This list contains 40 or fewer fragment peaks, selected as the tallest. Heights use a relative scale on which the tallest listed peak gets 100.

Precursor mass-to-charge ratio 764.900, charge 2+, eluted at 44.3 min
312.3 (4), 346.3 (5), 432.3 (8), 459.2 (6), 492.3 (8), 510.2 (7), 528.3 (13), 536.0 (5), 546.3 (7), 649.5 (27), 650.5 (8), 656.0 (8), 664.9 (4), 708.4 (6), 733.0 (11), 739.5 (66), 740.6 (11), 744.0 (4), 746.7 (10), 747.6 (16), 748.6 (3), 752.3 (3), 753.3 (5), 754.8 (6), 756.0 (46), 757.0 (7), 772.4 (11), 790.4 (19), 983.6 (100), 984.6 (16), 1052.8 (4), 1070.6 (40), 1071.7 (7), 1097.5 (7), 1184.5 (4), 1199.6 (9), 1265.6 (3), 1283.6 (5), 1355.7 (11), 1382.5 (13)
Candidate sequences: {"ISEESPM(+15.99)PPLSVVK": 0.99}
Elemental formula: C67H113N15O23S; Theoretical neutral mass: 1527.7854 Da; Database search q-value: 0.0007; Neutral mass: 1527.785 Da; Order not fixed by the main ion series: P6-M7, P8-L10, V13-K14
Peak identities:
312.3 4 b3-H2O
346.3 5 unassigned
432.3 8 y4
459.2 6 b4
492.3 8 y9++
510.2 7 unassigned
528.3 13 b5-H2O
536.0 5 y10++
546.3 7 b5
649.5 27 unassigned
650.5 8 unassigned
656.0 8 y12-H2O++
664.9 4 y12++
708.4 6 y13++
733.0 11 unassigned
739.5 66 y7
740.6 11 y7 isotope
744.0 4 unassigned
746.7 10 unassigned
747.6 16 unassigned
748.6 3 unassigned
752.3 3 unassigned
753.3 5 unassigned
754.8 6 unassigned
756.0 46 precursor-H2O++
757.0 7 unassigned
772.4 11 b7-H2O
790.4 19 b7
983.6 100 y9
984.6 16 y9 isotope
1052.8 4 unassigned
1070.6 40 y10
1071.7 7 y10 isotope
1097.5 7 b10
1184.5 4 b11
1199.6 9 y11
1265.6 3 b12-H2O
1283.6 5 b12
1355.7 11 unassigned
1382.5 13 unassigned

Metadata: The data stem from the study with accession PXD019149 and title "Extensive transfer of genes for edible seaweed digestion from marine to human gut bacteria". The sample derives from Bacteroides thetaiotaomicron. Recorded for this sample: strain: 3731. For digestion, trypsin was used. Fragment spectra were generated by CID and measured on LTQ Orbitrap Classic. Fragment m/z values are accurate only to about 0.5.